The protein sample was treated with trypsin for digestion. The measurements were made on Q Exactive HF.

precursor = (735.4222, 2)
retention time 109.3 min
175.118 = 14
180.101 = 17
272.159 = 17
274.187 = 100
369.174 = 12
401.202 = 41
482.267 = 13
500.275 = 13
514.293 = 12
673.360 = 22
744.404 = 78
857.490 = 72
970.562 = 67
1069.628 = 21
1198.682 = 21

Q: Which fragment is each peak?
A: {"175.118": "y1 +R", "274.187": "y2 +V", "673.360": "y6", "744.404": "y7 +A", "857.490": "y8 +L", "970.562": "y9 +L", "1069.628": "y10 +V", "1198.682": "y11 +E", "272.159": "b3 +SAI", "401.202": "b4 +E", "500.275": "b5 +V", "482.267": "b5-H2O"}

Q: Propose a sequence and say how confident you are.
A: SAIEVLLANGIDVR - 99%

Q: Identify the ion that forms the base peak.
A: At m/z 274.187 the ion is y2, which denotes the last 2 residues (VR), charge 1+.

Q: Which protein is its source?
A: Phosphoglucomutase (Alpha-D-glucose-1,6-bisphosphate-dependent) (pgm, A0ACD4B4C6, Microbacterium maritypicum), residues 95 to 108; number of other genes with the same peptide: 1.

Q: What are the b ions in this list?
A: b3, b4 and b5.

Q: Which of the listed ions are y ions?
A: y1, y2, y6, y7, y8, y9, y10 and y11.